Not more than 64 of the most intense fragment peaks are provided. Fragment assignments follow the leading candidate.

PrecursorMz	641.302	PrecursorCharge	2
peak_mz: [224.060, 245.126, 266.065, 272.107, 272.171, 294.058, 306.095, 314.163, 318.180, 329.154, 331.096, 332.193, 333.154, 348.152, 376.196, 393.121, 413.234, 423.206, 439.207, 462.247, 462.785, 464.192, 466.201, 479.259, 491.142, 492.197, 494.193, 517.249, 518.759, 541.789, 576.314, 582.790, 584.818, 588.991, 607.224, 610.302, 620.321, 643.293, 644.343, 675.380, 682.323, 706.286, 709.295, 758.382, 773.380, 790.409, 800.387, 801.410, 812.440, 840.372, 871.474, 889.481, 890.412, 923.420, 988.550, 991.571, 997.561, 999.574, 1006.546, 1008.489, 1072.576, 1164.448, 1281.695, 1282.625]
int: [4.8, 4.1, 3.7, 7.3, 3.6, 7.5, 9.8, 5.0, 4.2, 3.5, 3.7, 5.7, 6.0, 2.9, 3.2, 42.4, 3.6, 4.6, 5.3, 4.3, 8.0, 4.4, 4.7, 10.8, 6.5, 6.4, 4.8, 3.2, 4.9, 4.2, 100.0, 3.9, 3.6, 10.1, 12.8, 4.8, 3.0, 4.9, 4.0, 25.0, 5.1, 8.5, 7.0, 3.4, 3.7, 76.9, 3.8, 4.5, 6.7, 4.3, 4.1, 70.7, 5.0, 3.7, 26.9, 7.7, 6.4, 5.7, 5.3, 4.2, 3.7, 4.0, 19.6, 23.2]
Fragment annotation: 332.193 y4; 479.259 y5; 576.314 y6; 675.380 y7; 790.409 y8; 889.481 y9; 988.550 y10; 294.058 b2; 393.121 b3; 492.197 b4; 607.224 b5; 706.286 b6; 773.380 y8-NH3; 871.474 y9-H2O; 266.065 a2; 333.154 int FGGA
Ranked matches:
- C(+119.00)AVVDVPFGGAK (probable, 85%)
PTMs: cysteinylation on C1; Elemental formula: C55H88N14O17S2; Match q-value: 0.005

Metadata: Taxon: Homo sapiens. The proteins had been digested by trypsin. Instrument used: timsTOF Pro. Fragment m/z values are singly charged equivalents where a charge could be assigned, and as recorded otherwise.